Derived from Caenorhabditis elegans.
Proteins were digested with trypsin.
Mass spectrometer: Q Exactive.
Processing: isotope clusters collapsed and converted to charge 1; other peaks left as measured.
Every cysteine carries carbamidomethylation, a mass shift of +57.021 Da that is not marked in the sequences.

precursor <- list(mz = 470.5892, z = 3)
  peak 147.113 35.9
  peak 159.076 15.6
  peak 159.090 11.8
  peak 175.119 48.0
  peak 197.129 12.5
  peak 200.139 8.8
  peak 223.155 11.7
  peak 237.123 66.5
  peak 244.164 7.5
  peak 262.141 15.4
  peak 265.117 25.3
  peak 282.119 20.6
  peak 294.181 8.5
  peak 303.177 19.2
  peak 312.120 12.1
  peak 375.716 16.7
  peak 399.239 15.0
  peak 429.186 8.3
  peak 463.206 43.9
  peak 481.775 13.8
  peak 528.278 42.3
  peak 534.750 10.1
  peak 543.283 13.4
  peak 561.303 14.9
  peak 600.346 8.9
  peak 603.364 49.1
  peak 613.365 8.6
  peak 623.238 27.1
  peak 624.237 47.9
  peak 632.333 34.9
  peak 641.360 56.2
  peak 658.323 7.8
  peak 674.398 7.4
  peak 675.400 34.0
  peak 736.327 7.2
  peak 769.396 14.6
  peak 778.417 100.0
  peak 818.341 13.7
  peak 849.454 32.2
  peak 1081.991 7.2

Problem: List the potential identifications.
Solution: RLEELHALWDK
Probability: 0.99

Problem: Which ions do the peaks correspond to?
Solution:
ion	m/z
y1	147.113
y2	262.141
y4	561.303
y5	632.333
y6	769.396
b3	399.239
b4	528.278
b5	641.360
b6	778.417
b7	849.454
b8++	481.775
y4-H2O	543.283
a5	613.365
W immonium	159.090

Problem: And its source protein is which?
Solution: Spectrin alpha chain (spc-1, Q21408), residues 140 to 150.

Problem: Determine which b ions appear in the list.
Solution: b3, b4, b5, b6, b7 and b8.

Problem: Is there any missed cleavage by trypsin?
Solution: 1 (after R1).